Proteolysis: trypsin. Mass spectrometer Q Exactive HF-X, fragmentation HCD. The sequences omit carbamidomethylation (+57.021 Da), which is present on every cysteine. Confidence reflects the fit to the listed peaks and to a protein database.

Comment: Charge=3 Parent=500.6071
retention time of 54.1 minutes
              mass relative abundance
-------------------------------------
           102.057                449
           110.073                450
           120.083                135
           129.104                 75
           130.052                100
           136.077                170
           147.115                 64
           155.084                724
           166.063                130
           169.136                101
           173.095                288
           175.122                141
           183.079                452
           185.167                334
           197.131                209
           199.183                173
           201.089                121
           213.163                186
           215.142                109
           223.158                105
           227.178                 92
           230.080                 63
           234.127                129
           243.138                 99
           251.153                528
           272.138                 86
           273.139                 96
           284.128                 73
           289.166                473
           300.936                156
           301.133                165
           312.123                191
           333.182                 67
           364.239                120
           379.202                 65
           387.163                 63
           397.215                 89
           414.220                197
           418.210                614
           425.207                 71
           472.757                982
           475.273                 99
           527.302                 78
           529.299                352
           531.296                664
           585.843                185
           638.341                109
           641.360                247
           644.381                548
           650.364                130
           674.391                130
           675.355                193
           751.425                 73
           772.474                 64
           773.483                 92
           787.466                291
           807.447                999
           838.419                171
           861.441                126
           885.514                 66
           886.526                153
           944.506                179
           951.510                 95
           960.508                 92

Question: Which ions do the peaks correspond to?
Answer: 175.12: y1+, 289.17: y2+, 418.21: y3+, 531.30: y4+, 644.38: y5+, 807.45: y6+, 944.51: y7+, 472.76: y7++, 529.30: y8++, 585.84: y9++, 650.36: y10++, 201.09: b2+, 272.14: y2-NH3+, 641.36: y10-H2O++, 183.08: b2-H2O+, 312.12: b3-H2O+, 425.21: b4-H2O+, 675.36: b6-H2O+, 838.42: b7-H2O+, 951.51: b8-H2O+, 102.06: a1+, 173.10: a2+, 199.18: int IL-CO, 215.14: int EI-CO, 223.16: int LH-CO, 227.18: int IL, 243.14: int EI, 251.15: int LH, 273.14: int HY-CO, 301.13: int HY, 364.24: int ILH, 414.22: int LHY, 527.30: int ILHY, 110.07: Imm-H, 136.08: Imm-Y

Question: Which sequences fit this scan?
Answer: EAEILHYLIENR (secure)

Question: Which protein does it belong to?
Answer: Response regulator transcription factor (MX635_03230, A0AAW8R8L2, Carnobacterium divergens), residues 156 to 167; it is shared, with other genes numbering 1.

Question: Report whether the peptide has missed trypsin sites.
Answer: Missed cleavages: none.

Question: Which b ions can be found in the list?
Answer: b2.

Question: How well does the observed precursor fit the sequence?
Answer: The error is +14.3 ppm relative to the theoretical m/z of 500.5999.